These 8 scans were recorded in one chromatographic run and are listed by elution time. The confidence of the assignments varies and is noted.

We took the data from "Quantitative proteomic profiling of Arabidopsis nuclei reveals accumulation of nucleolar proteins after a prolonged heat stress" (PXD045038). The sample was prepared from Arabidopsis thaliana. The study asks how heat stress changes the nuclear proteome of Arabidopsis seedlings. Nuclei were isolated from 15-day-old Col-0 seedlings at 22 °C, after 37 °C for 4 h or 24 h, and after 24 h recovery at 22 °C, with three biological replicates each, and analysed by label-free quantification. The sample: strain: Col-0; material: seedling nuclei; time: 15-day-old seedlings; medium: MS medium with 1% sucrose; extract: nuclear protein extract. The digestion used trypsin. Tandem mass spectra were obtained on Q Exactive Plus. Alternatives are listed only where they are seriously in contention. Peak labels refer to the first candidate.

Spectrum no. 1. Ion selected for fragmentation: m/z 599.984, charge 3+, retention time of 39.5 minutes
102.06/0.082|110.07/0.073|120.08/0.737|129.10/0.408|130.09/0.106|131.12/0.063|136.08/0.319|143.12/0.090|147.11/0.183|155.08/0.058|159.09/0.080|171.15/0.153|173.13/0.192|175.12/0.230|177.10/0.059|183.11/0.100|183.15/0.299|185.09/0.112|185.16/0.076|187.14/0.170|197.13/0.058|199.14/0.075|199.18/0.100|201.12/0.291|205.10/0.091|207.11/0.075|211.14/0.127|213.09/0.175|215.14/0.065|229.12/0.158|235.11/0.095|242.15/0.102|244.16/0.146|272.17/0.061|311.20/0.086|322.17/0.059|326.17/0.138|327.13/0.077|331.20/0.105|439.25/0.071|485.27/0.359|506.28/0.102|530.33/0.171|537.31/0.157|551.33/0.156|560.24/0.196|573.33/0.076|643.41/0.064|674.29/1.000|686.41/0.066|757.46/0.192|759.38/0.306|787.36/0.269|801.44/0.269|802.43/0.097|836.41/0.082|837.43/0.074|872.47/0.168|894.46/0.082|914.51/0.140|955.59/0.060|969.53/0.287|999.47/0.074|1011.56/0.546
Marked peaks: 102.06 (imm. E); 129.10 (y1-H2O); 130.09 (y1-NH3); 147.11 (y1); 244.16 (y2); 326.17 (internal PID); 331.20 (y3); 506.28 (y9++); 560.24 (b6); 573.33 (y5); 674.29 (b7); 686.41 (y6); 759.38 (a8); 787.36 (b8); 801.44 (y7); 914.51 (y8); 1011.56 (y9)
Candidates:
#1 GRGSSN(deam)NIPIDILESPK: 0.90

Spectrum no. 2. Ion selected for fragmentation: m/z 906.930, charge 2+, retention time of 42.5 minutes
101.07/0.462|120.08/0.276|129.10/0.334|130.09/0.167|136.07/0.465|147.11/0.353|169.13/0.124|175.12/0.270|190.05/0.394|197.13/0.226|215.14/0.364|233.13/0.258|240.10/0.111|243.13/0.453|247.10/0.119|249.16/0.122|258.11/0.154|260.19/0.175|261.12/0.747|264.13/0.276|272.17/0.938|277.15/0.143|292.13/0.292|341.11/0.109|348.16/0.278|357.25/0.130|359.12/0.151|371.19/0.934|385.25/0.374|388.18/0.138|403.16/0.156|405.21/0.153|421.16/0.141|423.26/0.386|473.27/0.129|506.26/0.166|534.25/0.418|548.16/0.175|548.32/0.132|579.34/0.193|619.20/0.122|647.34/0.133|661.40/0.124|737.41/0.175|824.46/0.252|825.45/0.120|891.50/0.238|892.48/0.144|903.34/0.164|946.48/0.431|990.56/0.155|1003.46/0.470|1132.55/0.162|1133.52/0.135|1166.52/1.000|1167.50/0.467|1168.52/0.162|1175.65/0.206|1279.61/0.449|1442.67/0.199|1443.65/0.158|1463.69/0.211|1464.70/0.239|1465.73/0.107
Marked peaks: 101.07 (imm. Q); 120.08 (imm. F); 129.10 (y1-H2O); 130.09 (y1-NH3); 147.11 (y1); 197.13 (b2-CH4SO); 233.13 (a2); 260.19 (y2); 261.12 (b2); 292.13 (internal SFG); 348.16 (b3); 357.25 (y3); 946.48 (y8); 1132.55 (y10); 1279.61 (y11); 1463.69 (y13); 1464.70 (y13 isotope)
Candidates:
#1 M(ox)LSPSFGEPGQC(cam)FPLK with an M+2 precursor: 0.99

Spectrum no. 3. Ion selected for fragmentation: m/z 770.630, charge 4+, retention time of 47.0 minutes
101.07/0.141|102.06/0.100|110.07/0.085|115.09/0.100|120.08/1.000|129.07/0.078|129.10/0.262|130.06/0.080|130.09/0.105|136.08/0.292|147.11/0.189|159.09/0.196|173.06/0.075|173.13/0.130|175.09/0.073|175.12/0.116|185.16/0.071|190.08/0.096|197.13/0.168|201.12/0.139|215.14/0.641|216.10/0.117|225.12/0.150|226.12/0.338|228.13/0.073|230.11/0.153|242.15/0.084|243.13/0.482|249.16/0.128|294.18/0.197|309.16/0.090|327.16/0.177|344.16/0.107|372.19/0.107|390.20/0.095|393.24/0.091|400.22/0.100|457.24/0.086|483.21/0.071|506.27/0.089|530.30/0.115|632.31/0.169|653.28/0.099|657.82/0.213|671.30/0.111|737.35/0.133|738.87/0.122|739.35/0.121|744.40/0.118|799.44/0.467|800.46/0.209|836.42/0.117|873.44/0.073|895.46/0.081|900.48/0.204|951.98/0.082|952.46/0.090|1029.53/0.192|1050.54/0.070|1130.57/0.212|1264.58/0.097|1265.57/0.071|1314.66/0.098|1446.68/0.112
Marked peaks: 101.07 (imm. Q); 102.06 (a1); 110.07 (imm. H); 120.08 (imm. F); 129.10 (y1-H2O); 130.09 (y1-NH3); 147.11 (y1); 159.09 (imm. W); 197.13 (y3++); 201.12 (y5+++); 215.14 (a2); 216.10 (internal NT); 225.12 (b2-H2O); 226.12 (internal PQ); 228.13 (internal LN); 230.11 (internal QT); 242.15 (internal QL); 243.13 (b2); 294.18 (y2); 309.16 (internal PQT-H2O); 327.16 (internal PQT); 372.19 (b3-H2O); 390.20 (b3); 393.24 (y3); 400.22 (y7++); 530.30 (y4); 657.82 (y11-H2O++); 799.44 (y7); 900.48 (y8); 951.98 (y16++); 1029.53 (y9); 1130.57 (y10); 1314.66 (y11-H2O); 1446.68 (y12)
Candidates:
#1 EIFPQTSSSTVNTQLNW(ox)TETPTAHVFK: 0.50
#2 EIFP(ox)QTSSSTVNTQLNWTETPTAHVFK: 0.05
#3 other: 0.45

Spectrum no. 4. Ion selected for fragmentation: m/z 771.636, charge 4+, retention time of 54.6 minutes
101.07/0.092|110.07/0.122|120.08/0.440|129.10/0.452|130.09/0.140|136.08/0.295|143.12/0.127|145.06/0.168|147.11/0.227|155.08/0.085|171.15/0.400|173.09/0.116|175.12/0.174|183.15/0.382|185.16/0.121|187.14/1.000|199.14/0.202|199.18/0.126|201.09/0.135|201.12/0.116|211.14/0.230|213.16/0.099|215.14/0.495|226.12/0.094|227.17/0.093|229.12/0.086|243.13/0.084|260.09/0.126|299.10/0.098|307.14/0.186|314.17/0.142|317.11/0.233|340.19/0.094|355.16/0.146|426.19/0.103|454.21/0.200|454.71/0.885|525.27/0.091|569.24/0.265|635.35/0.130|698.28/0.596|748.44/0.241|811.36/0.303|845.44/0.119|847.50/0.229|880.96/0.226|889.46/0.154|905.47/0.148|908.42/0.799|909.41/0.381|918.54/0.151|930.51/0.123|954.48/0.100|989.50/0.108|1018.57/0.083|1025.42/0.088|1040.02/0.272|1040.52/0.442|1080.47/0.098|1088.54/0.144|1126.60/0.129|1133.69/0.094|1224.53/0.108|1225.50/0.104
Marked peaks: 110.07 (imm. H); 120.08 (imm. F); 129.10 (y1-H2O); 130.09 (y1-NH3); 145.06 (internal GS); 147.11 (y1); 171.15 (a2); 173.09 (internal AE-CO); 183.15 (internal PL-CO); 185.16 (internal LV-CO); 199.14 (b2); 201.09 (internal AE); 201.12 (internal DL-CO); 211.14 (internal PL); 213.16 (internal LV); 229.12 (internal DL); 260.09 (internal SGD); 307.14 (y2); 314.17 (b3); 317.11 (internal GSGD); 340.19 (internal PLE); 454.21 (y3); 454.71 (y7++); 569.24 (y4); 635.35 (b6); 698.28 (y5); 748.44 (b7); 811.36 (y6); 845.44 (b16++); 847.50 (b8); 880.96 (b17++); 908.42 (y7); 918.54 (b9); 930.51 (b18++); 1080.47 (y9); 1088.54 (b22++); 1133.69 (b11); 1224.53 (y11)
Candidates:
#1 VVDLAHLVASKWP(ox)GAEAVGSGDPLEDFC(cam)K: 0.35
#2 VVDLAHLVASKW(ox)PGAEAVGSGDPLEDFC(cam)K: 0.35
#3 other: 0.30

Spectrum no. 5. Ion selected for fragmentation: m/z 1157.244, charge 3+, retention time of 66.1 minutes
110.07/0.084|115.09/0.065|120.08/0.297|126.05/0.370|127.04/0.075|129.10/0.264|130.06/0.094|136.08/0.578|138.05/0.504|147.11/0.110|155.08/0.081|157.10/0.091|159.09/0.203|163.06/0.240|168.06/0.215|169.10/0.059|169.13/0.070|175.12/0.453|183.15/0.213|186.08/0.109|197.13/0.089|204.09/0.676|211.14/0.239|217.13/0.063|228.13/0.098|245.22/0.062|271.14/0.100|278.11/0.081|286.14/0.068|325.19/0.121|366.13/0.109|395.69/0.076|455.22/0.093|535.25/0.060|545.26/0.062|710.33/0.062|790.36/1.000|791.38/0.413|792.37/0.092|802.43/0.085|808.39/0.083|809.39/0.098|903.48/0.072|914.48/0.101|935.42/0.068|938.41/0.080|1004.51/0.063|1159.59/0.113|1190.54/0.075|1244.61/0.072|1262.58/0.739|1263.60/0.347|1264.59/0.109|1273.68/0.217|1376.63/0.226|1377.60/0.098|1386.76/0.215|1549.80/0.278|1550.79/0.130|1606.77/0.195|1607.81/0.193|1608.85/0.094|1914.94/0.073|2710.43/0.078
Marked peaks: 110.07 (imm. H); 120.08 (imm. F); 129.10 (a2); 136.08 (imm. Y); 157.10 (b2); 159.09 (imm. W); 175.12 (y1); 271.14 (b3); 325.19 (internal PLN); 808.39 (y5); 914.48 (b8); 1262.58 (y9); 1376.63 (y10); 1386.76 (b12); 1549.80 (b13)
Candidates:
#1 GVNWTSIRPVYIYGPLNYNPVEEW(ox)FFHR: 0.30
#2 GVNWTSIRPVYIYGPLNYNPVEEWFFH(ox)R: 0.10
#3 other: 0.60

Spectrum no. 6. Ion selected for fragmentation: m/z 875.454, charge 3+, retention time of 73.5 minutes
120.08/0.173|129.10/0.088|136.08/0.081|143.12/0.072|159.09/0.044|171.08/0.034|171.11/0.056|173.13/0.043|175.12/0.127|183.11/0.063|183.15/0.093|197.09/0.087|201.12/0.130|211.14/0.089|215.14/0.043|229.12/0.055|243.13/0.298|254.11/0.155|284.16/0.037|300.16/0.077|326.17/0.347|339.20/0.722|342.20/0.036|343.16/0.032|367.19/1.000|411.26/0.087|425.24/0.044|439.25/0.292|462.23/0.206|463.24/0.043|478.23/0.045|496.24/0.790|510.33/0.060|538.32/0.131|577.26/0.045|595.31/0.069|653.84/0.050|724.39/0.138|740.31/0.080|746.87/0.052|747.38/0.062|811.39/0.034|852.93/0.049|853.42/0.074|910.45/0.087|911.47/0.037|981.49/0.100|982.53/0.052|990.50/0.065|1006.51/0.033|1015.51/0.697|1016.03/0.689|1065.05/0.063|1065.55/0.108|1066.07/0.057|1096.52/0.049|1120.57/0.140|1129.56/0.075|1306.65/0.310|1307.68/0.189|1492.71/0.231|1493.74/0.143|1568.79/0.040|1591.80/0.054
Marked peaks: 136.08 (imm. Y); 143.12 (internal GI-CO); 171.11 (internal GI); 175.12 (y1); 183.15 (internal PL-CO); 197.09 (b2); 201.12 (internal EV-CO); 211.14 (internal PL); 215.14 (internal IE-CO); 229.12 (internal EV); 243.13 (internal IE); 254.11 (b3); 300.16 (internal GIE); 326.17 (internal EVP); 339.20 (a4); 342.20 (internal IEV); 367.19 (b4); 425.24 (internal VPLD); 439.25 (internal IEVP); 462.23 (y4); 478.23 (b5-H2O); 496.24 (b5); 538.32 (internal PLDLV); 577.26 (y5); 595.31 (b6); 653.84 (y11++); 740.31 (y6); 746.87 (y13++); 747.38 (y13++ isotope); 852.93 (y15++); 910.45 (y16++); 981.49 (y8); 1006.51 (y18-H2O++); 1015.51 (y18++); 1016.03 (b19-NH3++); 1065.05 (y19++); 1065.55 (y19++ isotope); 1096.52 (y9); 1120.57 (y20-H2O++); 1306.65 (y11); 1492.71 (y13); 1591.80 (y14)
Candidates:
#1 VN(-nh3)GIEVPLDLVGEPLDKIYDSAER: 0.70
#2 other: 0.30

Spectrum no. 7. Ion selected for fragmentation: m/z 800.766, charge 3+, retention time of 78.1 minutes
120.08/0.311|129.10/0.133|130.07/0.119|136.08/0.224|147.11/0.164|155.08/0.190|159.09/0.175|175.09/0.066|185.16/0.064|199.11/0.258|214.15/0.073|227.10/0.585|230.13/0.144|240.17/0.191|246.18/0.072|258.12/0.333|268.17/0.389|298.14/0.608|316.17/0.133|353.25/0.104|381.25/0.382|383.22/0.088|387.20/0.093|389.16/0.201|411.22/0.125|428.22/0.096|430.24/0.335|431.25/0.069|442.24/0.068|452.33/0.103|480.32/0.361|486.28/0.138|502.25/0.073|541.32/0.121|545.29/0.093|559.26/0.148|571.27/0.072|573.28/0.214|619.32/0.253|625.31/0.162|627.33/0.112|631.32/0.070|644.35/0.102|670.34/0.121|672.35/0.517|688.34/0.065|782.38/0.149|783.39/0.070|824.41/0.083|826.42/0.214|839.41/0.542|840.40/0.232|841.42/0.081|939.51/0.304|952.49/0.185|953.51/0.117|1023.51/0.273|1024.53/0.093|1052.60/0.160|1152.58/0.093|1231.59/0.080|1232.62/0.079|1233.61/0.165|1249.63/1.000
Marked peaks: 129.10 (y1-H2O); 136.08 (imm. Y); 147.11 (y1); 155.08 (internal PG); 159.09 (imm. W); 199.11 (internal PE-CO); 227.10 (internal PE); 230.13 (a2); 246.18 (y2); 258.12 (b2); 268.17 (internal AVP); 316.17 (internal AML); 381.25 (internal LAVP); 387.20 (internal AMLA); 389.16 (b3); 411.22 (internal PEAL); 480.32 (internal PGILV); 502.25 (b4); 545.29 (a5); 573.28 (b5); 619.32 (y5); 625.31 (y11++); 672.35 (b6); 782.38 (y6); 826.42 (b8); 839.41 (y7); 939.51 (b9); 952.49 (y8); 1023.51 (y9); 1052.60 (b10); 1152.58 (y10); 1231.59 (y11-H2O); 1232.62 (y11-NH3); 1249.63 (y11)
Candidates:
#1 WAMLAVPGILVPEALGYGNW(ox)VK: 0.70
#2 other: 0.30

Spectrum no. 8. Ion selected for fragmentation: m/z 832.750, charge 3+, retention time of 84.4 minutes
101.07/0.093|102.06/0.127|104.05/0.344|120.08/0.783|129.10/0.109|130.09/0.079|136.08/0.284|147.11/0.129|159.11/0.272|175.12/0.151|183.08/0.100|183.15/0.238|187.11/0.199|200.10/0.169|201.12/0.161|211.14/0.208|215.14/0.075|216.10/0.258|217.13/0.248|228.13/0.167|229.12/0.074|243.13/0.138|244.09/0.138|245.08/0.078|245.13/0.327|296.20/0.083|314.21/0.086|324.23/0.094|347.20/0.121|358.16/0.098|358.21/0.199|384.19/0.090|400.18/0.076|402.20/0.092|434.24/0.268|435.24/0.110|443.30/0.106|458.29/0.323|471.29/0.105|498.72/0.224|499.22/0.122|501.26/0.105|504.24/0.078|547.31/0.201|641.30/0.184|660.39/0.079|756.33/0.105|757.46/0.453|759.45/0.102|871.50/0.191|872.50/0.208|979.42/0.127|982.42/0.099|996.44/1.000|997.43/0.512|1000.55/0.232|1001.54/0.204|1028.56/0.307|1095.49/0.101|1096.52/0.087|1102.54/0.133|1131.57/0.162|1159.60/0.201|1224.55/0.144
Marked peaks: 102.06 (imm. E); 104.05 (imm. M); 120.08 (imm. F); 129.10 (y1-H2O); 130.09 (y1-NH3); 147.11 (y1); 217.13 (a2); 245.13 (b2); 296.20 (internal IIS-H2O); 314.21 (internal IIS); 324.23 (internal PII); 358.16 (internal LED); 358.21 (b3); 471.29 (b4); 498.72 (y8++); 504.24 (y4); 641.30 (y5); 756.33 (y6); 979.42 (y8-NH3); 996.44 (y8); 1028.56 (b9); 1095.49 (y9); 1102.54 (b19-NH3++); 1159.60 (b10); 1224.55 (y10)
Candidates:
#1 FPIISILEDMLEVPE(me)DHNNEK: 0.85
#2 other: 0.15